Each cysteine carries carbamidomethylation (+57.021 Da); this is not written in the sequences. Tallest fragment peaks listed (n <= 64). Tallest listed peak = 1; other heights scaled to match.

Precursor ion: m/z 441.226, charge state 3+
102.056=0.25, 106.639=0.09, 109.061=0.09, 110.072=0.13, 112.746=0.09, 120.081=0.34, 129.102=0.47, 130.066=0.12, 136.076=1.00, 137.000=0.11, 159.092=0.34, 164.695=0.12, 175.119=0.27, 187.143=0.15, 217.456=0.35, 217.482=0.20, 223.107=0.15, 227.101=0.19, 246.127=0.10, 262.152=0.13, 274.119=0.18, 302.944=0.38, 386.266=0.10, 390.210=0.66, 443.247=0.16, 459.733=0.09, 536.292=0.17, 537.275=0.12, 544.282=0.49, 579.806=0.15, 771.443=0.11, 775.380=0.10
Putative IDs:
  YSWNVKPNASR (0.99)
PTMs: none
Explained intensity: 42%
Backbone bonds with an ion: 7 of 10
Species: Homo sapiens
Stretches of unproven order: V5-K6, P7-A9
Fragment matches: 136.076 Imm-Y; 159.092 Imm-W; 175.119 y1; 223.107 a2; 262.152 y2; 274.119 int. SW; 443.247 y8++; 536.292 y9++; 544.282 y5; 579.806 y10++; 771.443 y7

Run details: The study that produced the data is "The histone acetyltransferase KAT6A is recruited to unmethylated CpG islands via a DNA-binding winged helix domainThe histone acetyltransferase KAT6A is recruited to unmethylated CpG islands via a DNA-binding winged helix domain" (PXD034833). The sample comes from Homo sapiens. Recorded for this sample: strain: HEK293; material: cells; extract: FLAG immunoprecipitation. The proteins had been digested by trypsin. The spectra come from Q Exactive HF, and fragmentation was by HCD.